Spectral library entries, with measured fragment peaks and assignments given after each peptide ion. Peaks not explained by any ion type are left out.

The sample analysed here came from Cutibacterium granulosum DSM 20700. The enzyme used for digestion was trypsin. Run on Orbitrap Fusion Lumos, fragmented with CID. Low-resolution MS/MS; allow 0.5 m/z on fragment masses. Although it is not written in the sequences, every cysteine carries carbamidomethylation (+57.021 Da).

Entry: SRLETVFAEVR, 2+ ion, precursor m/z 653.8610
1133.68 49 <b10+i>
1132.72 86 <b10>
1064.61 83 <y9+i>
1063.62 170 <y9>
1034.53 361 <b9+i>
1033.59 999 <b9>
1005.62 68 <a9>
951.77 34 <y8+i>
950.59 108 <y8>
905.51 36 <b8+i>
904.64 82 <b8>
833.47 87 <b7>
822.60 93 <y7+i>
821.50 272 <y7>
721.51 24 <y6+i>
720.47 64 <y6>
686.34 53 <b6>
621.31 172 <y5>
487.31 40 <b4+i>
486.30 178 <b4>
474.27 63 <y4>
458.23 25 <a4>
403.22 40 <y3>
274.25 790 <y2>
257.13 82 <y2-NH3>
244.07 51 <b2>
227.10 46 <b2-NH3>
Probability correct: 99%